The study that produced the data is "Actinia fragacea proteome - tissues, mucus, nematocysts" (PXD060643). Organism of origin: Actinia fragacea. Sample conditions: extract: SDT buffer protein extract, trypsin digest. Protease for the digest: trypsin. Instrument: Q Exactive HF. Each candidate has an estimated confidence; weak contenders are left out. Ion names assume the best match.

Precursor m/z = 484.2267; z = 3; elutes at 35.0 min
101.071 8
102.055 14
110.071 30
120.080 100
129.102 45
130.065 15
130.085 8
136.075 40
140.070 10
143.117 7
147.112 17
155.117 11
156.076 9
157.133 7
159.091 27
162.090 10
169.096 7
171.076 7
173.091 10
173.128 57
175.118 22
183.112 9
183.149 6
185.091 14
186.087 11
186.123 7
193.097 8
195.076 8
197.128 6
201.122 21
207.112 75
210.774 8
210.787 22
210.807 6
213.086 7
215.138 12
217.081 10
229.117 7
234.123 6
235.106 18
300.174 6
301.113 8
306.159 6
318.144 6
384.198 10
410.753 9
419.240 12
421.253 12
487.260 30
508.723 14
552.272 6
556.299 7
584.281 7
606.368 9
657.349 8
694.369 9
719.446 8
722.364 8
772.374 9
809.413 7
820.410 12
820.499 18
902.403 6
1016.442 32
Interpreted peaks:
175.12: y1 +R
306.16: y2 +M
419.24: y3 +I
556.30: y4 +H
657.35: y5 +T
772.37: y6 +D
1016.44: y8 +DE
508.72: y8++
235.11: b2 +SF
318.14: b3-H2O
207.11: a2
102.06: Imm-E
110.07: Imm-H
120.08: Imm-F
Call: SFTVDEDTHIMR
Conf.: confident, 99%
Alternatives: none found
Modified residues: none | Monoisotopic mass: 1449.6558 Da | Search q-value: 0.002 | Protein: Titin-like isoform X3 (LOC116288075, A0A6P8HDK5) | Peptide ends: one end was not made by the enzyme